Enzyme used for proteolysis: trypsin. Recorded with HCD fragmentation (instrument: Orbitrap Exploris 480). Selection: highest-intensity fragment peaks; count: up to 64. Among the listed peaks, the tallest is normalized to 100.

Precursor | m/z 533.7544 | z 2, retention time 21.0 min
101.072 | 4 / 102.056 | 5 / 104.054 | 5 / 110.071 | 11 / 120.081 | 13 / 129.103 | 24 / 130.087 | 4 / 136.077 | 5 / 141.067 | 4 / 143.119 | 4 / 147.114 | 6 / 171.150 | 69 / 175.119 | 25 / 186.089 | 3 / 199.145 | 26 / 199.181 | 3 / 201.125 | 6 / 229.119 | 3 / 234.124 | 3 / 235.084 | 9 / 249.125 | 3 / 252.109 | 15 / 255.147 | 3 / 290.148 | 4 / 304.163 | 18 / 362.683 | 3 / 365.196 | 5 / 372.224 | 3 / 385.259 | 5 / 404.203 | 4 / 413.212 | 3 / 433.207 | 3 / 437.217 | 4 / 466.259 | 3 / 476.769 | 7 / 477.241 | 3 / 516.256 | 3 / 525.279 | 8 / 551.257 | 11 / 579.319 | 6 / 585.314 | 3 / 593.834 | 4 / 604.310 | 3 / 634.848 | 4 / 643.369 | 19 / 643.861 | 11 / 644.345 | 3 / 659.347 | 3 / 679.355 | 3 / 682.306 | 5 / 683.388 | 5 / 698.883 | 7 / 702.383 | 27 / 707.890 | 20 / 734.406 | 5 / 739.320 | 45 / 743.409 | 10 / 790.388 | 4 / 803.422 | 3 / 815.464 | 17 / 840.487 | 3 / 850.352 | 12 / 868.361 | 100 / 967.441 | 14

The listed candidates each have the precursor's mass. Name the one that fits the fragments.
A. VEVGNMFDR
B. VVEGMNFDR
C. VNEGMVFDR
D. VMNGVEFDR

Best fit: B
Matched b and y ions stand at 7 for A, 10 for B, 5 for C and 4 for D.

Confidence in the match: confident
Identified fragments:
* 102.06 = immonium E
* 104.05 = immonium M
* 120.08 = immonium F
* 171.15 = a2+
* 175.12 = y1+
* 199.15 = b2+
* 201.13 = internal VE-CO
* 229.12 = internal VE
* 290.15 = y2+
* 437.22 = y3+
* 516.26 = b5+
* 551.26 = y4+
* 682.31 = y5+
* 739.32 = y6+
* 850.35 = y7-H2O+
* 868.36 = y7+
* 967.44 = y8+